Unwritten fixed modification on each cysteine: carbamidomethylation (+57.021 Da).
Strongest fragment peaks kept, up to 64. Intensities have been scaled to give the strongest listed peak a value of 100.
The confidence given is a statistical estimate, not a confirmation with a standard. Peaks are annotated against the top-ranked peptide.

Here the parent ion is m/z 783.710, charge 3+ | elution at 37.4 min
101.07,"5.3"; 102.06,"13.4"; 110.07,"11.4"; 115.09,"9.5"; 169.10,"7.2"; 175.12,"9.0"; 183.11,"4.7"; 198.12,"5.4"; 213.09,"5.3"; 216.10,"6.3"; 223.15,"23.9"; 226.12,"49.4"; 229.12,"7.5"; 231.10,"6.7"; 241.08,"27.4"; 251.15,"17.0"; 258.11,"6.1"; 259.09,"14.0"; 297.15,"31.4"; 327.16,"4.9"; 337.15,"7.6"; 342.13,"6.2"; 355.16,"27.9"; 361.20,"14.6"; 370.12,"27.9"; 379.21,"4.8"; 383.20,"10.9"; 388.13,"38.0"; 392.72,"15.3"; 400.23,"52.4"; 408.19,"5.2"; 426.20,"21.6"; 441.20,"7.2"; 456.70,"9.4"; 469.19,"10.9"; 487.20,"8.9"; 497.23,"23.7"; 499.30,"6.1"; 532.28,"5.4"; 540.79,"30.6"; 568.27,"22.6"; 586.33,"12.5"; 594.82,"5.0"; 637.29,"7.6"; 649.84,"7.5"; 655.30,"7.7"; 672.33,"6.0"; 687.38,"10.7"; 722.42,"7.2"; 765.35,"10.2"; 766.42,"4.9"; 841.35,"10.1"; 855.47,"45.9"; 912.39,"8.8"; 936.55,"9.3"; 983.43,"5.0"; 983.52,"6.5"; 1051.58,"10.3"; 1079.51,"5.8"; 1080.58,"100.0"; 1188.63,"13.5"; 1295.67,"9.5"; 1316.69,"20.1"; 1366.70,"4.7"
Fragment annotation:
y(1) +R	175.12
y(4) +PGA	400.23
y(5) +V	499.30
y(6) +S	586.33
y(7) +T	687.38
y(8)^2 +P	392.72
y(9) +A	855.47
y(10) +Q	983.52
y(11) +P	1080.58
y(11)^2	540.79
y(13) +SQ	1295.67
y(14) +A	1366.70
y(4)-17	383.20
y(8)-18	766.42
y(11)-17^2	532.28
int. GPA	226.12
int. AGE	258.11
int. PQA	297.15
int. EGPA	355.16
int. PAGEA	426.20
int. PAGEAA	497.23
imm(Q)	101.07
imm(E)	102.06
Putative peptide: (+42.01)-EEEGPAGEAAASQPQAPTSVPGAR, probability 90%
Bonds covered: 11 of 23; Protein: DNA polymerase epsilon subunit 4 (POLE4, Q9NR33); Position in protein: 14-37; Precursor neutral mass: 2348.108 Da; Order taken from the database: E1-A10, S12-Q13, P21-A23

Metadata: Taxon: Homo sapiens. Conditions of this sample: strain: HEK293; material: cells; extract: total proteome; method: SILAC labelling; fraction: 08. Protease: trypsin. For these spectra the fragmentation method was HCD.